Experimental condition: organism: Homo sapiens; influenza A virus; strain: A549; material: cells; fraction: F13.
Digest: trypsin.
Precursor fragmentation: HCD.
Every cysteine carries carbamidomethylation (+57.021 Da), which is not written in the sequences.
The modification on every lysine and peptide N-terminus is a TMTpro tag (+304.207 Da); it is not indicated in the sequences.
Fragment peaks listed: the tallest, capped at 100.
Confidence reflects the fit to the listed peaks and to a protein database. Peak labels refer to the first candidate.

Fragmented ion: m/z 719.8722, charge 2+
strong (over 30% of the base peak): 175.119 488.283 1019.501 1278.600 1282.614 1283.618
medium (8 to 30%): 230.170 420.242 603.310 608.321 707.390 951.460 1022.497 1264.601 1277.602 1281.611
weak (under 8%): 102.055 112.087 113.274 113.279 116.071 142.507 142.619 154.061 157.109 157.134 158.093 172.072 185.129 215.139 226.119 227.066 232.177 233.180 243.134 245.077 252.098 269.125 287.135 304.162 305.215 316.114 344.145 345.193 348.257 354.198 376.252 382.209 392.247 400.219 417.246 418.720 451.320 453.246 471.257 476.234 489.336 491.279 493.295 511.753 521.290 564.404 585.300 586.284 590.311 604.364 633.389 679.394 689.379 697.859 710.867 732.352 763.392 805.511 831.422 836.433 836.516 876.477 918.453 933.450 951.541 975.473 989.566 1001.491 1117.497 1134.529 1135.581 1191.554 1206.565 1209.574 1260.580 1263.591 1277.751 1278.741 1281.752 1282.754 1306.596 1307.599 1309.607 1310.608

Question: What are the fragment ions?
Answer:
| m/z | ion |
|---|---|
| 175.119 | y1+ |
| 304.162 | y2+ |
| 417.246 | y3+ |
| 488.283 | y4+ |
| 603.310 | y5+ |
| 732.352 | y6+ |
| 831.422 | y7+ |
| 918.453 | y8+ |
| 1019.501 | y9+ |
| 420.242 | b1+ |
| 521.290 | b2+ |
| 608.321 | b3+ |
| 707.390 | b4+ |
| 836.433 | b5+ |
| 951.460 | b6+ |
| 1022.497 | b7+ |
| 1135.581 | b8+ |
| 157.109 | y1-H2O+ |
| 158.093 | y1-NH3+ |
| 287.135 | y2-NH3+ |
| 400.219 | y3-NH3+ |
| 471.257 | y4-NH3+ |
| 585.300 | y5-H2O+ |
| 586.284 | y5-NH3+ |
| 1001.491 | y9-H2O+ |
| 590.311 | b3-H2O+ |
| 689.379 | b4-H2O+ |
| 933.450 | b6-H2O+ |
| 392.247 | a1+ |
| 493.295 | a2+ |
| 679.394 | a4+ |
| 710.867 | precursor-H2O++ |
| 157.134 | internal AL-CO |
| 185.129 | internal AL |
| 215.139 | internal LE-CO |
| 227.066 | internal ED-H2O |
| 243.134 | internal LE |
| 245.077 | internal ED |
| 316.114 | internal EDA |
| 344.145 | internal VED |
| 102.055 | E immonium |
| 112.087 | R-NH3 immonium |
| 305.215 | tag ion |

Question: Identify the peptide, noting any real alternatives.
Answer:
- DTSVEDALER - 0.99

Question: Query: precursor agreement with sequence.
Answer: The theoretical m/z is 719.8709, which gives an error of +1.8 ppm.

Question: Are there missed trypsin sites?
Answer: It has none.

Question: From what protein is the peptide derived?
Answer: Large ribosomal subunit protein uL24m (MRPL24, Q96A35, Homo sapiens), residues 176 to 185.